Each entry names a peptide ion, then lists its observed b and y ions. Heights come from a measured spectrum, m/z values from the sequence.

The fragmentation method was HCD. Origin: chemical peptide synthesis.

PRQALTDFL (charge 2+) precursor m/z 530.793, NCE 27
132.102 18 y1
254.161 3 b2
279.170 35 y2
283.674 2 b5 2+
334.198 3 b6 2+
382.220 2 b3
391.711 77 b7 2+
394.197 3 y3
453.257 7 b4
465.246 24 b8 2+
495.245 4 y4
566.341 26 b5
608.329 1 y5
667.389 16 b6
782.416 100 b7
929.484 35 b8

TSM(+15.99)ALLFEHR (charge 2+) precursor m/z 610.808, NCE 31
175.119 23 y1
189.087 12 b2
312.178 38 y2
336.122 18 b3
351.190 2 y5 2+
407.159 29 b4
407.732 4 y6 2+
441.220 22 y3
443.251 3 y7 2+
516.768 23 y8 2+
520.244 12 b5
560.284 15 y9 2+
588.289 78 y4
633.328 3 b6
701.373 100 y5
814.457 57 y6
885.494 61 y7
1032.530 11 y8
1119.562 1 y9

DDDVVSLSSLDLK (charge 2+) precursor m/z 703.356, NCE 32
147.113 3 y1
231.061 21 b2
260.197 11 y2
346.088 100 b3
375.224 10 y3
445.157 29 b4
488.308 3 y4
544.225 3 b5
575.340 10 y5
631.257 1 b6
662.372 24 y6
775.456 12 y7
862.488 72 y8
961.556 67 y9
1060.625 5 y10
1175.652 3 y11

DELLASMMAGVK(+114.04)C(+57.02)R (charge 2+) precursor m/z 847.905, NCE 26
175.119 7 y1
245.077 28 b2
335.150 16 y2
358.161 73 b3
471.245 35 b4
542.282 21 b5
577.287 39 y3
612.786 9 y10 2+
629.314 19 b6
669.328 22 y11 2+
676.356 10 y4
725.870 10 y12 2+
733.377 75 y5
760.355 11 b7
804.414 67 y6
891.395 11 b8
935.455 72 y7
962.432 12 b9
1019.454 3 b10
1066.495 44 y8
1118.522 8 b11
1153.527 100 y9
1224.565 88 y10
1337.649 14 y11
1360.660 5 b12

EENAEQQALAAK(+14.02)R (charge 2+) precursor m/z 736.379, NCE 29
175.119 32 y1
259.092 8 b2
317.230 9 y2
373.135 19 b3
388.267 29 y3
444.173 7 b4
459.304 28 y4
550.315 19 y10 2+
572.388 22 y5
573.215 9 b5
607.336 100 y11 2+
643.425 40 y6
671.857 29 y12 2+
701.274 7 b6
771.484 46 y7
899.542 67 y8
1028.585 51 y9
1099.622 12 y10
1213.665 8 y11

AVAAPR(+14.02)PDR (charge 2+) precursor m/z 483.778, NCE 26
171.113 34 b2
175.119 92 y1
242.150 42 b3
313.187 14 b4
327.688 9 y5 2+
363.206 10 y6 2+
387.199 9 y3
398.725 21 y7 2+
654.368 11 y5
725.405 3 y6
792.436 100 b8
796.442 5 y7

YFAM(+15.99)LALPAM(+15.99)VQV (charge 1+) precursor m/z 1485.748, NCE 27
246.145 2 y2
382.176 2 b3
492.249 4 y4
529.212 4 b4
642.296 7 b5
660.339 100 y6
713.333 25 b6
773.423 20 y7
826.417 17 b7
844.460 2 y8
923.470 2 b8
994.507 3 b9
1104.579 1 y10
1141.542 3 b10
1240.610 2 b11

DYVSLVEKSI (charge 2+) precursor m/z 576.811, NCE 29
279.098 14 b2
378.166 6 b3
465.198 7 b4
575.340 100 y5
578.282 14 b5
677.350 12 b6
806.393 4 b7
934.488 12 b8

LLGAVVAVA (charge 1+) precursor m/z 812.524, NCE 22
355.234 2 b4
359.229 2 y4
454.302 17 b5
458.297 2 y5
553.371 28 b6
586.356 2 y7
624.408 61 b7
723.476 100 b8